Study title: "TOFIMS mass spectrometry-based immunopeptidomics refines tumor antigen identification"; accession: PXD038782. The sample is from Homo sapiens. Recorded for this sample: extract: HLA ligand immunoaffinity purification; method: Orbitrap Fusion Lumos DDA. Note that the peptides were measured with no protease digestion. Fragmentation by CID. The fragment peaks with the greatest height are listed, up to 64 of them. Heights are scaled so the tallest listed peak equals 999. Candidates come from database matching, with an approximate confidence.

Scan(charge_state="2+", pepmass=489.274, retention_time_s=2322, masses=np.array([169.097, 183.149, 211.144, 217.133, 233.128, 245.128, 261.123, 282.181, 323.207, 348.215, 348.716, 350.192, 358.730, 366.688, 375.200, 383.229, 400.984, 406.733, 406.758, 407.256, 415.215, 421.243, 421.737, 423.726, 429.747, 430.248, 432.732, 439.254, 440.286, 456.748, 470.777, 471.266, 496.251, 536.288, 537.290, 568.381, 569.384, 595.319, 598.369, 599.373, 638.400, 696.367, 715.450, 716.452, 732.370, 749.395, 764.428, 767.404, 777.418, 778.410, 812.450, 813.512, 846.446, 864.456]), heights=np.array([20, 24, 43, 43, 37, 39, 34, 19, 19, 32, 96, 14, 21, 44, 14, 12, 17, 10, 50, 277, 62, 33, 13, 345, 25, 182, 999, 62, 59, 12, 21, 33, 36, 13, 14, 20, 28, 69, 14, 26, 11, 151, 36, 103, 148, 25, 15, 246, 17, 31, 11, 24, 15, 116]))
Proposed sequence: IPATVRSSF
Reliability: 0.99
Other possibilities: n/a
Mods: none
Elemental formula: C44H72N12O13
Bond coverage: 7 of 8
Peak labels: 169.097 is internal-PA; 183.149 is a2; 211.144 is b2; 282.181 is b3; 375.200 is y7-H2O²⁺; 383.229 is b4; 406.733 is b8²⁺; 423.726 is y8-H2O²⁺; 432.732 is y8²⁺; 496.251 is y4; 595.319 is y5; 638.400 is b6; 696.367 is y6; 749.395 is y7-H2O; 767.404 is y7; 846.446 is y8-H2O; 864.456 is y8
Apparently also in the isolation window: YPFKPPKV (2+, m/z 488.29): 261.123 is b2; 440.286 is y4; 536.288 is b4; 568.381 is y5; 715.450 is y6